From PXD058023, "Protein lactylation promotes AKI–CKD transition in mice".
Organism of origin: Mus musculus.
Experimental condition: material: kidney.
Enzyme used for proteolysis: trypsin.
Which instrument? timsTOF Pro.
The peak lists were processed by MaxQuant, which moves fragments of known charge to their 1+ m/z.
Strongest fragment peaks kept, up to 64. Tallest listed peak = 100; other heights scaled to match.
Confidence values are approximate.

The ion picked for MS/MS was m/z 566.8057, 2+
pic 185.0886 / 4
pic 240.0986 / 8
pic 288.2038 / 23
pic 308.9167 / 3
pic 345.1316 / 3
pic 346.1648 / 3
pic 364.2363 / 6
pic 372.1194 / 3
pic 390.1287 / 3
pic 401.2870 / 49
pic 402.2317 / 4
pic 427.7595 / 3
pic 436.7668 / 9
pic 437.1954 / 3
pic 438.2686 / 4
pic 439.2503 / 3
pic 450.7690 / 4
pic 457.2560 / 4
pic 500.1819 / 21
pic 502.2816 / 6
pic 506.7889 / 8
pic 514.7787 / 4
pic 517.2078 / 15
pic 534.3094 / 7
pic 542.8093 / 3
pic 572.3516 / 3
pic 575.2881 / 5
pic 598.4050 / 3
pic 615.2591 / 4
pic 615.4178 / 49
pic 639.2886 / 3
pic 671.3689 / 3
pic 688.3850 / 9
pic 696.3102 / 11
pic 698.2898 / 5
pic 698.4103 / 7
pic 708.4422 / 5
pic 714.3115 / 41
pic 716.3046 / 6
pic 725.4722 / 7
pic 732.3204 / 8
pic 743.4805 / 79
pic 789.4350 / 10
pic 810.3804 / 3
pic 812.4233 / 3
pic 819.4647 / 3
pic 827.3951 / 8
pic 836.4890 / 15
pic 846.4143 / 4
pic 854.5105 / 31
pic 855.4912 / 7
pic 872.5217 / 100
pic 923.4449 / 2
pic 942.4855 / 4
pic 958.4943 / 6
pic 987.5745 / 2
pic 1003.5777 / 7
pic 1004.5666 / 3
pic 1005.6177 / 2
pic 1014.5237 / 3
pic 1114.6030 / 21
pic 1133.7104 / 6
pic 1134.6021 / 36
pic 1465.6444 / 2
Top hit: EMEQK[+86.0368]LIR
Confidence in the match: highly likely, 90%
PTMs: hydroxyisobutyrylation on K5
Chemical formula: C48H85N13O16S
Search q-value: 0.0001
Protein match: Cytoplasmic dynein 1 light intermediate chain 1 (Dync1li1, Q8R1Q8)
Fragment annotation: 288.2038: y_2; 372.1194: b_3-H2O; 390.1287: b_3; 401.2870: y_3; 427.7595: y_6-H2O^2; 436.7668: y_6^2; 500.1819: b_4-H2O; 502.2816: y_7^2; 615.4178: y_4; 714.3115: b_5-H2O; 732.3204: b_5; 743.4805: y_5; 827.3951: b_6-H2O; 854.5105: y_6-H2O; 855.4912: y_6-NH3; 872.5217: y_6; 958.4943: b_7; 1003.5777: y_7